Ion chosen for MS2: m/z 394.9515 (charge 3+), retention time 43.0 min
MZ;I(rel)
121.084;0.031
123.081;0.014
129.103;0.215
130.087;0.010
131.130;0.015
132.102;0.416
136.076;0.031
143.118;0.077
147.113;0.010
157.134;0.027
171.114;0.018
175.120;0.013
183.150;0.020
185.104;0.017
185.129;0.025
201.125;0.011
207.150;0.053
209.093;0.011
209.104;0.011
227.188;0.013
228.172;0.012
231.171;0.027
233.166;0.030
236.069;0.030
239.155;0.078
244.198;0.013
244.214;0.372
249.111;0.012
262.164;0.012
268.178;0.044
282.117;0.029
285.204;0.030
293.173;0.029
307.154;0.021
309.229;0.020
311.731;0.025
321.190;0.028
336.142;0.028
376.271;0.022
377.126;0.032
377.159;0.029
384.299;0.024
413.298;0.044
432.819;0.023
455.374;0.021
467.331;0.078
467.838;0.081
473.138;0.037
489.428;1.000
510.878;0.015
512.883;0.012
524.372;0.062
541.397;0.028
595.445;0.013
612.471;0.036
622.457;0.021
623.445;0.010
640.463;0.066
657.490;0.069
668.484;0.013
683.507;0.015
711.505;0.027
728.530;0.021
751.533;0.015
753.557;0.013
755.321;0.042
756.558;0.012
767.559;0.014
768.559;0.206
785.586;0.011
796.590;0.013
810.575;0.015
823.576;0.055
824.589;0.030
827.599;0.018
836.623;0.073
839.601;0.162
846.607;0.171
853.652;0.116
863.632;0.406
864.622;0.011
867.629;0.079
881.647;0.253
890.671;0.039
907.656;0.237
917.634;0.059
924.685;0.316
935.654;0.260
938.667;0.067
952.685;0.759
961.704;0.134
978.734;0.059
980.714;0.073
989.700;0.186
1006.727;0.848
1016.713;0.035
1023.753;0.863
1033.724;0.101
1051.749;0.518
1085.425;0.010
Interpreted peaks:
132.102 y1+
231.171 y2+
285.204 b2+
413.298 b3+
541.397 b4+
640.463 b5+
768.559 b6+
881.647 b7+
952.685 b8+
1051.749 b9+
268.178 b2-NH3+
524.372 b4-NH3+
622.457 b5-H2O+
311.731 b5-H2O++
751.533 b6-NH3+
376.271 b6-NH3++
863.632 b7-H2O+
864.622 b7-NH3+
935.654 b8-NH3+
467.838 b8-H2O++
612.471 a5+
853.652 a7+
924.685 a8+
1023.753 a9+
Top candidate: KRKKVKLAVL (0.99)
Elemental formula: C55H107N17O11 | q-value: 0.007 | Observed mass: 1181.833 Da

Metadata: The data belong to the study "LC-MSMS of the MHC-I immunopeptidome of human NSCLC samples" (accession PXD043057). Sample: Homo sapiens. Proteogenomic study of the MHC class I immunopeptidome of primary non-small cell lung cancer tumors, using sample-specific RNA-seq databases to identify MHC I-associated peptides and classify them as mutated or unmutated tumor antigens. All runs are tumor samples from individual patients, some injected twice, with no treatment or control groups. Sample details: material: lung tumor tissue; clinical group: non-small cell lung carcinoma; extract: MHC class I immunoprecipitation (W6/32), eluted peptides. These are peptides measured without any protease digest. Analysis was carried out on orbitrap.